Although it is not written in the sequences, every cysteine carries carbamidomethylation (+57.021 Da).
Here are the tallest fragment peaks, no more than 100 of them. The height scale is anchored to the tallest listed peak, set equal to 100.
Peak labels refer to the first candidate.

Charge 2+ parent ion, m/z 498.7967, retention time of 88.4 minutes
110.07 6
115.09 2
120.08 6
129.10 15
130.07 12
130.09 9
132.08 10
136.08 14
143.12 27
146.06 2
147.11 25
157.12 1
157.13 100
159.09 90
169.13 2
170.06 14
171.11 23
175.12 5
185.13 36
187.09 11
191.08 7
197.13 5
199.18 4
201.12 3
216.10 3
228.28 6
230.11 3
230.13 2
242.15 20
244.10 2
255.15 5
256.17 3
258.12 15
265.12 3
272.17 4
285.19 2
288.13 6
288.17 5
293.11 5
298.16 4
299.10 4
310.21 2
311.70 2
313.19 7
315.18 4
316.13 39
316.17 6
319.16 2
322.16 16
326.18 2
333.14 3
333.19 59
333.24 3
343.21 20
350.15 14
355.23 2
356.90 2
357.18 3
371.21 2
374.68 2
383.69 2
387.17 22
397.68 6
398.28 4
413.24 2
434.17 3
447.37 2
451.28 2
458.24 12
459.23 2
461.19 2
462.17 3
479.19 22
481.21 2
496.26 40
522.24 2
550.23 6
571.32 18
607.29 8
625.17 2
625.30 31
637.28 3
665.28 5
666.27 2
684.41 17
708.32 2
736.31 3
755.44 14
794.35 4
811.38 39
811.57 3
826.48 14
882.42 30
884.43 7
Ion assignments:
a2	143.12
b2	171.11
y1	175.12
b3	242.15
y2-NH3	255.15
y2	272.17
a4	285.19
b4	313.19
y3-NH3	326.18
y3	343.21
y4	458.24
y5	571.32
y6	684.41
y7	755.44
y8	826.48
Rank 1: GLAALLDAPR
P(correct): 99%
Mass error: +2.5 ppm
Backbone bonds with an ion: 8 of 9
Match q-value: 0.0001
Organism: Bombyx mori

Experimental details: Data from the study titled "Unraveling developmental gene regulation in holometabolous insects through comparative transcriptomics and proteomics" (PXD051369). The analysed material came from Bombyx mori. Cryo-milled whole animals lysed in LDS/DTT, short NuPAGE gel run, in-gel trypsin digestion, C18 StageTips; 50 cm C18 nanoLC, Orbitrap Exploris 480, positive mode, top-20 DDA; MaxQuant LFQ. Sample conditions: material: whole animal; time: egg, freshly laid (white); stage: egg. Proteolysis was carried out with trypsin. Mass spectrometer: Orbitrap Exploris 480. Fragmentation method: HCD.